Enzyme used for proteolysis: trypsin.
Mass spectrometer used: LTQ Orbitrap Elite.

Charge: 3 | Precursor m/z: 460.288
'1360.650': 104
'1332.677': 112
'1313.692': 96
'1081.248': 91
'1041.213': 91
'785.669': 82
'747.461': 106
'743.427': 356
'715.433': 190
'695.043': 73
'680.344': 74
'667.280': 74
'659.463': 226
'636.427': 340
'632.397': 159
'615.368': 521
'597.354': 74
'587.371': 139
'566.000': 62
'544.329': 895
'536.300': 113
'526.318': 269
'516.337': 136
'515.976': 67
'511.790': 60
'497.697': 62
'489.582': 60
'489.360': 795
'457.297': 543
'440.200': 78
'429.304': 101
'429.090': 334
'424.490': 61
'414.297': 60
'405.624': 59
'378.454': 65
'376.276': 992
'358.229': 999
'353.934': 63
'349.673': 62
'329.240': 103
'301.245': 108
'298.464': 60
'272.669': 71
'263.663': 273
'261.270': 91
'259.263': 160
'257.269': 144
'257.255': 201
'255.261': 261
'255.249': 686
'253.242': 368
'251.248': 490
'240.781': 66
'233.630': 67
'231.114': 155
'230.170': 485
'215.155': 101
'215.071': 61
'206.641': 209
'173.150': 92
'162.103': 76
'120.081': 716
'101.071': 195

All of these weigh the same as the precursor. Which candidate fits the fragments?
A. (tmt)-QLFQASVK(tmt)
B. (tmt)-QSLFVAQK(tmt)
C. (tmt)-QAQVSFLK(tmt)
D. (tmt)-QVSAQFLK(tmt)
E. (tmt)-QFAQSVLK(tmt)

Candidate D. Matching the b and y ions to the spectrum gives 2 for A, 2 for B, 5 for C, 8 for D and 3 for E.

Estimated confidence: firm, 99%
Labelled peaks: 358.229 -> b1, 376.276 -> y1, 544.329 -> b3, 489.360 -> y2, 120.081 -> Imm-F, 457.297 -> b2, 615.368 -> b4, 230.170 -> tag ion, 743.427 -> b5, 636.427 -> y3, 526.318 -> b3-H2O, 101.071 -> Imm-Q, 715.433 -> a5, 587.371 -> a4, 516.337 -> a3, 747.461 -> y4-NH3, 429.304 -> a2, 597.354 -> b4-H2O